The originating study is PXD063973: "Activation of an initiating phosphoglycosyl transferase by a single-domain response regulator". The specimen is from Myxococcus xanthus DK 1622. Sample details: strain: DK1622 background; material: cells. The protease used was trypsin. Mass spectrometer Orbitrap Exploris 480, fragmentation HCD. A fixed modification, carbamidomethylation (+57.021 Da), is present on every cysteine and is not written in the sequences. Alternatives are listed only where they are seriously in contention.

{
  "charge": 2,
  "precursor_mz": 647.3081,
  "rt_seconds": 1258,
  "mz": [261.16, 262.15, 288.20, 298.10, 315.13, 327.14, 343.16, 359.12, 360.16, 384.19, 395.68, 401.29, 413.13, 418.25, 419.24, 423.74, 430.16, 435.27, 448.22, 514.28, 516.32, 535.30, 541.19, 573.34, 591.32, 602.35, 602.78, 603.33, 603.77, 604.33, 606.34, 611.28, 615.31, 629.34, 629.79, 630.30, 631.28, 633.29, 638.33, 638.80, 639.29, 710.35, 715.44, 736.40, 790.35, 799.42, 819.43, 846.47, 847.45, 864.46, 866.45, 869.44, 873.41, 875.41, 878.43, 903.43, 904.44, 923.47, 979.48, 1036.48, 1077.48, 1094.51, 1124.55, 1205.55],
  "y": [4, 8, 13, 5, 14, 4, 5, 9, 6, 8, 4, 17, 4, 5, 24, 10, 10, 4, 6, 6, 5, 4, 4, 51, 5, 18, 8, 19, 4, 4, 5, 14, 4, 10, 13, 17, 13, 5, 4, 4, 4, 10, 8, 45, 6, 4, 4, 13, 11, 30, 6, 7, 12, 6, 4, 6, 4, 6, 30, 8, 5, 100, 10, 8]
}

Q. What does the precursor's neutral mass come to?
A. M = (m/z − 1.00728) × 2 = 1292.602 Da.

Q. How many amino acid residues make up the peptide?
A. Residue count: 11.

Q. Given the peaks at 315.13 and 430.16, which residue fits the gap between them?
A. A residue mass of 115.03, that of aspartate (D), matches the observed gap of 115.03.

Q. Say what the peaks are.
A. 288.20 [y(2) +LR] | 401.29 [y(3) +I] | 516.32 [y(4) +D] | 573.34 [y(5) +G] | 736.40 [y(6) +Y] | 864.46 [y(7) +Q] | 979.48 [y(8) +D] | 1094.51 [y(9) +D] | 315.13 [b(3) +AQD] | 430.16 [b(4) +D] | 1077.48 [y(9)-NH3] | 1205.55 [y(10)-NH3] | 602.78 [y(10)-H2O 2+] | 298.10 [b(3)-NH3] | 413.13 [b(4)-NH3] | 541.19 [b(5)-NH3] | 638.80 [precursor-NH3 2+] | 359.12 [internal QDD]

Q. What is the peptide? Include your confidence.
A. {"AQDDQYGDILR": "99%"}

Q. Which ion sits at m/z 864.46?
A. What appears at m/z 864.46 is y(7), namely the last 7 residues (QYGDILR), charge 1+.

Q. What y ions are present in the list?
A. y2, y3, y4, y5, y6, y7, y8 and y9.

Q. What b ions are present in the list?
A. b3 and b4.